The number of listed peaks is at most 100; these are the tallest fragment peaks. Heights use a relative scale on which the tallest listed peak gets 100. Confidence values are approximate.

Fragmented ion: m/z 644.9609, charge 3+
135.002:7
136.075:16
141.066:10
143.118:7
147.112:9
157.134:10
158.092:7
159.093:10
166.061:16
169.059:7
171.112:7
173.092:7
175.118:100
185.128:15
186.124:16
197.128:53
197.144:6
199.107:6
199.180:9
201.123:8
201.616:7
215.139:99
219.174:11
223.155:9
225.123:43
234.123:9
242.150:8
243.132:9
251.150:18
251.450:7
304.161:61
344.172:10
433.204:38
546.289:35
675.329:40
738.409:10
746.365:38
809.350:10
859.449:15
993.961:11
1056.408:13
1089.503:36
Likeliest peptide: ELGDEDGKDDLAELEER
Conf.: 99%
Alternative assignments: none in contention
Calculated monoisotopic mass: 1931.8596 Da
Precursor error: +0.7 ppm
Share of listed intensity explained: 68%
Backbone bonds with an ion: 9 of 16
Stretches of unproven order: E1-L2, G3-K8
Fragment ions: 143.118 is internal-LG-CO, 157.134 is internal-LA-CO, 158.092 is y1-NH3, 171.112 is internal-LG, 175.118 is y1, 185.128 is internal-LA, 186.124 is internal-GK, 215.139 is a2, 225.123 is b2-H2O, 243.132 is b2, 304.161 is y2, 433.204 is y3, 546.289 is y4, 675.329 is y5, 746.365 is y6, 859.449 is y7, 1056.408 is b10-H2O, 1089.503 is y9

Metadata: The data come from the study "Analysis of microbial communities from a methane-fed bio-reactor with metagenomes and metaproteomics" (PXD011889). The sample: organism: bioreactor microbial community (Methylocystis, Pseudoxanthomonas, Meiothermus); treatment: methane with selenate as electron acceptor. Proteolytic enzyme: trypsin. The fragmentation method was HCD, and the measurements were made on Q Exactive Plus.